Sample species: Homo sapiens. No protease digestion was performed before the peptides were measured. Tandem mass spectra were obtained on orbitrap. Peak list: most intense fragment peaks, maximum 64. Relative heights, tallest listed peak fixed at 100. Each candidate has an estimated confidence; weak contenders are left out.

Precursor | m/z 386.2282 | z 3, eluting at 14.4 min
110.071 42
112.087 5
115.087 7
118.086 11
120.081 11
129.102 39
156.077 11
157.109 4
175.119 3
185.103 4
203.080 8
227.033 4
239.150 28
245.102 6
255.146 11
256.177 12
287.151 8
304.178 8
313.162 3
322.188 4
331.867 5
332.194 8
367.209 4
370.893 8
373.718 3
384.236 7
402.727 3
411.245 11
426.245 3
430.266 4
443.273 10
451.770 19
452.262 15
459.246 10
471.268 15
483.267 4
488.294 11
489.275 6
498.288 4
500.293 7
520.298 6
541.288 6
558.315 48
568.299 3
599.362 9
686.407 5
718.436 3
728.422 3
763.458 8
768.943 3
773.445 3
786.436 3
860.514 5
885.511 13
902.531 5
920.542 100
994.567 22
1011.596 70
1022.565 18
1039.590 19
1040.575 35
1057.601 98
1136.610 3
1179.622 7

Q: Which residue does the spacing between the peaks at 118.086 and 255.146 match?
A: The match is histidine (H): gap 137.060, residue mass 137.059.

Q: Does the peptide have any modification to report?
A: The answer is no.

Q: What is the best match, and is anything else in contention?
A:
1) VRQSKFRHV - 0.99

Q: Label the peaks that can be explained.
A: y8 1057.60, a8 1011.60, y4 558.32, H immonium 110.07, y8-NH3 1040.58, b2-NH3 239.15, b7(2+) 451.77, b8 1039.59, b8-NH3 1022.57, b4 471.27, b7-NH3 885.51, b2 256.18, y1 118.09, y3 411.25, y2 255.15, b2-NH3(2+) 120.08, a4 443.27, b5 599.36, int FR 304.18, b3 384.24, int RQSK 500.29, b8(2+) 520.30, y4-NH3 541.29, R-NH3 immonium 112.09, y5 686.41, b7 902.53, b3-NH3 367.21, b6-H2O 728.42, y6 773.45, b6(2+) 373.72

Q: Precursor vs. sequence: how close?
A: Theoretical m/z 386.2281; mass error +0.2 ppm.